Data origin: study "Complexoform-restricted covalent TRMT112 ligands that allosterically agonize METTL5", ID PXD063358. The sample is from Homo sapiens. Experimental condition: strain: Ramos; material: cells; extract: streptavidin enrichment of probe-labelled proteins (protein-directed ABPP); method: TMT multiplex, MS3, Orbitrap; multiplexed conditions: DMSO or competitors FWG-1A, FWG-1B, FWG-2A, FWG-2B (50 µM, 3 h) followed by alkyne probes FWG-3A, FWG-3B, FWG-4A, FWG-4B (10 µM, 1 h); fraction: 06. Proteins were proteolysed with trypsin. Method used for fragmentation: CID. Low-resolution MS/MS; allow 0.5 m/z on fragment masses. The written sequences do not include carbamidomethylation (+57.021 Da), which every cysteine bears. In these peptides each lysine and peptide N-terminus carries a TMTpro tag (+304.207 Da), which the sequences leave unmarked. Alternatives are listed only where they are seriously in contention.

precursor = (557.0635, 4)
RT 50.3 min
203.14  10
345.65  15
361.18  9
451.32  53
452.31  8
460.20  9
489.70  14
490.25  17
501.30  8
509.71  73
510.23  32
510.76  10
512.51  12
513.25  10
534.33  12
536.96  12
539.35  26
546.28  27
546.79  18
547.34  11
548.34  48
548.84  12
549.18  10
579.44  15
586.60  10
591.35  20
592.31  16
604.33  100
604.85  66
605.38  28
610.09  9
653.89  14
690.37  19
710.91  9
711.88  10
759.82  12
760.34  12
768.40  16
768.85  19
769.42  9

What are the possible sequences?
- AGTGVDNVDLEAATRK (99%)

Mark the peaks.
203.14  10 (n/a)
345.65  15 (n/a)
361.18  9 (n/a)
451.32  53 (y(1))
452.31  8 (y(1)+i)
460.20  9 (n/a)
489.70  14 (n/a)
490.25  17 (n/a)
501.30  8 (n/a)
509.71  73 (b(8)^2)
510.23  32 (n/a)
510.76  10 (n/a)
512.51  12 (n/a)
513.25  10 (n/a)
534.33  12 (b(3))
536.96  12 (n/a)
539.35  26 (n/a)
546.28  27 (n/a)
546.79  18 (n/a)
547.34  11 (n/a)
548.34  48 (n/a)
548.84  12 (n/a)
549.18  10 (n/a)
579.44  15 (n/a)
586.60  10 (n/a)
591.35  20 (b(4))
592.31  16 (n/a)
604.33  100 (y(8)^2)
604.85  66 (n/a)
605.38  28 (n/a)
610.09  9 (n/a)
653.89  14 (y(9)^2)
690.37  19 (b(5))
710.91  9 (y(10)^2)
711.88  10 (n/a)
759.82  12 (n/a)
760.34  12 (n/a)
768.40  16 (y(11)^2)
768.85  19 (n/a)
769.42  9 (n/a)

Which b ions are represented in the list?
b3, b4, b5 and b8.

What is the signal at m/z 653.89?
m/z 653.89 is identified as y(9)^2, representing the last 9 residues (VDLEAATRK), charge 2+.

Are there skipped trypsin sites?
1 left uncut: after R15.

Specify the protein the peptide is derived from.
D-3-phosphoglycerate dehydrogenase (PHGDH, O43175), residues 76 to 91.